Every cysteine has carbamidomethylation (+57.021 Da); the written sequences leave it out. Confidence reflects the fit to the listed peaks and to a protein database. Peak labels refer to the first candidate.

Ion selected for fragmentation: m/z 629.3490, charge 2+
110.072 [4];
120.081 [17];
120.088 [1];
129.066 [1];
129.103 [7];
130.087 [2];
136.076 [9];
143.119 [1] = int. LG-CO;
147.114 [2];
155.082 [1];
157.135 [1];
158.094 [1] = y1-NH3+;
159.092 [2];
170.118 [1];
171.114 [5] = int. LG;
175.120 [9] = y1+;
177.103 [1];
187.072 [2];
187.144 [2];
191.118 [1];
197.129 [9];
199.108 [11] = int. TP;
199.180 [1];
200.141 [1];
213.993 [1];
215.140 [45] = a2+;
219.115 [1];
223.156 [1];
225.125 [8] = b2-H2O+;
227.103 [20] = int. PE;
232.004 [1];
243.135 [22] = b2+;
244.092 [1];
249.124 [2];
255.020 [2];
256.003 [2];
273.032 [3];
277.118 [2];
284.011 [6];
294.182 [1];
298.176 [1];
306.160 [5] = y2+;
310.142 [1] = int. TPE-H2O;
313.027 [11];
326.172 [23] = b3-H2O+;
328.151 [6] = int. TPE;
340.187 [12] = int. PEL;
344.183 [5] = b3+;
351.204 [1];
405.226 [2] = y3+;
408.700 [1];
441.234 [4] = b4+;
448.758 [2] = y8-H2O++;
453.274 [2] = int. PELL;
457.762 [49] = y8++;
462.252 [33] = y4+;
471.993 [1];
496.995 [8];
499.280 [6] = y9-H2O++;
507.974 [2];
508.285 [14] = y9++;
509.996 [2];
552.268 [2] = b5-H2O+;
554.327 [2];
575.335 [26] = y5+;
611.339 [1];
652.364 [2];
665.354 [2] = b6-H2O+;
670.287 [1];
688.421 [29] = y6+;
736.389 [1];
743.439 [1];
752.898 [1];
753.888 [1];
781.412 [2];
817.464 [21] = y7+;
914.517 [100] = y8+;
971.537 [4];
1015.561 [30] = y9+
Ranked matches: {"EITPELLGVMR": "99%"}
Modifications: none
Elemental formula: C55H96N14O17S
Calculated mass: 1256.6799 Da
Error: +2.9 ppm
Protein's organism: Homo sapiens
Measured neutral mass: 1256.683 Da
Stretches of unproven order: E1-I2

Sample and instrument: The sample originates from Homo sapiens. Fragmentation was carried out by HCD.